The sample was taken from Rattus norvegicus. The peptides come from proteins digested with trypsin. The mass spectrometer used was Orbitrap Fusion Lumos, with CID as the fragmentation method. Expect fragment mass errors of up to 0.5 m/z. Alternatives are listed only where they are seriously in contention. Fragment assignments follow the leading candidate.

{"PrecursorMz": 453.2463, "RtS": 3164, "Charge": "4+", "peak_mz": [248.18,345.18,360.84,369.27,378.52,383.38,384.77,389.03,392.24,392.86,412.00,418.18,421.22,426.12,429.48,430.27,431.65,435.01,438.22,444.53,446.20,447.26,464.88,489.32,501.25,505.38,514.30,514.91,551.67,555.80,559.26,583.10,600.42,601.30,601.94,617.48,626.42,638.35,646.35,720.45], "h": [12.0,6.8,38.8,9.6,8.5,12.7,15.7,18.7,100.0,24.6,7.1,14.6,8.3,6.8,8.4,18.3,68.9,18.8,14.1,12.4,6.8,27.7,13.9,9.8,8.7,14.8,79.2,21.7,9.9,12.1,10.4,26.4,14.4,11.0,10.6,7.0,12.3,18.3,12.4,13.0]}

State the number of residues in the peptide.
12 residues long.

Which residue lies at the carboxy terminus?
Arginine, written R.

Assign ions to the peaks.
626.42: y9^2+
345.18: b1
446.20: b2
559.26: b3
617.48: y9-18^2+
412.00: y9-18^3+
389.03: y8^3+ or b8^3+
392.24: b5^2+ or y5^2+
418.18: a2 or y9^3+
505.38: b7-18^2+ or y7-18^2+
514.30: y7^2+ or b7^2+
583.10: y8^2+ or b8^2+
646.35: y4 or b4

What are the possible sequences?
  [TMT6plex]-DTLSHEDHGK[TMT6plex]GR, 90%